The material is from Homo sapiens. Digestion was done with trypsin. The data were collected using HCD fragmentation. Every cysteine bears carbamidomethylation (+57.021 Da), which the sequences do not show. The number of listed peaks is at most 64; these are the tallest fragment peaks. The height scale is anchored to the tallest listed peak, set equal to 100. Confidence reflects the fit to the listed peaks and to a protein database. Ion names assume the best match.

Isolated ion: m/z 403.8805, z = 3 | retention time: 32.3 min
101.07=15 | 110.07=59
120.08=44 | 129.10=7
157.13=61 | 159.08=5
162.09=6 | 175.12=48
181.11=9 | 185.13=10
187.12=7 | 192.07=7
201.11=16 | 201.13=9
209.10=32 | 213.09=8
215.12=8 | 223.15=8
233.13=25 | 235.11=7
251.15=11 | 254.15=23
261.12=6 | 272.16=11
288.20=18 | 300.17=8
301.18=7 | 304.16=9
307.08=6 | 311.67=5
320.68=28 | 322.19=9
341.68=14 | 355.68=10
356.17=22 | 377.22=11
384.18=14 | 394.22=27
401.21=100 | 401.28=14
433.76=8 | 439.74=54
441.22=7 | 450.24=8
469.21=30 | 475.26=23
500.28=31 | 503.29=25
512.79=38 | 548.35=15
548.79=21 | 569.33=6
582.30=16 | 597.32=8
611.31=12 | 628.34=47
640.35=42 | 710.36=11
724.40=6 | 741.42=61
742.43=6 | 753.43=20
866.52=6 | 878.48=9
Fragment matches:
* 175.12 = y1 +R
* 304.16 = y2 +E
* 401.21 = y3 +P
* 201.11 = y3(2+)
* 500.28 = y4 +V
* 628.34 = y5 +Q
* 741.42 = y6 +L
* 878.48 = y7 +H
* 439.74 = y7(2+)
* 475.26 = y8(2+) +A
* 548.79 = y9(2+) +F
* 261.12 = b2 +[Acetyl]-AF
* 469.21 = b4 +AH
* 235.11 = b4(2+)
* 582.30 = b5 +L
* 710.36 = b6 +Q
* 355.68 = b6(2+)
* 384.18 = y3-NH3
* 611.31 = y5-NH3
* 724.40 = y6-NH3
* 233.13 = a2
* 441.22 = a4
* 181.11 = int. AH-CO
* 209.10 = int. AH
* 223.15 = int. HL-CO
* 251.15 = int. HL
* 322.19 = int. AHL
* 356.17 = int. FAH
* 450.24 = int. AHLQ
* 101.07 = Imm-Q
* 110.07 = Imm-H
* 120.08 = Imm-F
Interpretation: [Acetyl]-AFAHLQVPER (prob. 0.99)
PTMs: acetylation on the N-terminus; Molecular formula: C55H84N16O15; Monoisotopic mass: 1208.6302 Da; Explained intensity: 62%; Backbone bonds with an ion: 9 of 9; Protein: Basement membrane-specific heparan sulfate proteoglycan core protein (HSPG2, P98160); Position in protein: 3652-3661; Species: Homo sapiens; Precursor neutral mass: 1208.620 Da